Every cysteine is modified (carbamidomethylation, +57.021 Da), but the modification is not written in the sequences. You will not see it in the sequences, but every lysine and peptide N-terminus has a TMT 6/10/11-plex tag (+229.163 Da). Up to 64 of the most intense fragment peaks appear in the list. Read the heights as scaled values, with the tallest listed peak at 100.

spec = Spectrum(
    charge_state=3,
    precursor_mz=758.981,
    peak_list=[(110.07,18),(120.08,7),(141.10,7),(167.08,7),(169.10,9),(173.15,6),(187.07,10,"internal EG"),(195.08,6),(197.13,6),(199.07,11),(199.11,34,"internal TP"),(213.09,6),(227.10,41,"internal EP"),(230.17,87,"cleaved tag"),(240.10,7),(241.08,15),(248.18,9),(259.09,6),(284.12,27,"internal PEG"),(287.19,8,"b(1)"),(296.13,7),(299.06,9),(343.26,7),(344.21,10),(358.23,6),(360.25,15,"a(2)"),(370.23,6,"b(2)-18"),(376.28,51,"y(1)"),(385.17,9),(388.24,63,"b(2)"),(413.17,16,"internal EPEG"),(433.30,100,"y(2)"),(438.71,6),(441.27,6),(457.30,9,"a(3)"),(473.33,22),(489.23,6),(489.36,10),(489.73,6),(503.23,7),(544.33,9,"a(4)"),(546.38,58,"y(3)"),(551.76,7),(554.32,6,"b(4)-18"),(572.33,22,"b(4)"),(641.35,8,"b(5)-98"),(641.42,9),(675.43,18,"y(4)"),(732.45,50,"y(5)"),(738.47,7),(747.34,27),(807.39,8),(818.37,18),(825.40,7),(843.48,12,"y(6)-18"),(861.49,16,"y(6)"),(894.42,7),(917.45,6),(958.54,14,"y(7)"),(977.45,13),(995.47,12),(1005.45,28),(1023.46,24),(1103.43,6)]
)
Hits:
#1 GTPSS(+79.97)S(+79.97)DS(+79.97)EPEGELGK: 90%
#2 GTPS(+79.97)SS(+79.97)DS(+79.97)EPEGELGK: 5%
Same sequence; the site is what is uncertain.
Mods: phosphorylation on S5, phosphorylation on S6 and phosphorylation on S8 | Elemental formula: C79[13C]8H144N19[15N]2O43P3 | Intensity explained: 63% | Backbone bonds with an ion: 10 of 15 | Protein: Hepatoma-derived growth factor-related protein 2 (Hdgfl2, Q3UMU9) | Order taken from the database: P3-S4, S5-E9

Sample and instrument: The sample is from Mus musculus. Sample details: strain: C57BL/6J; material: pancreatic islets.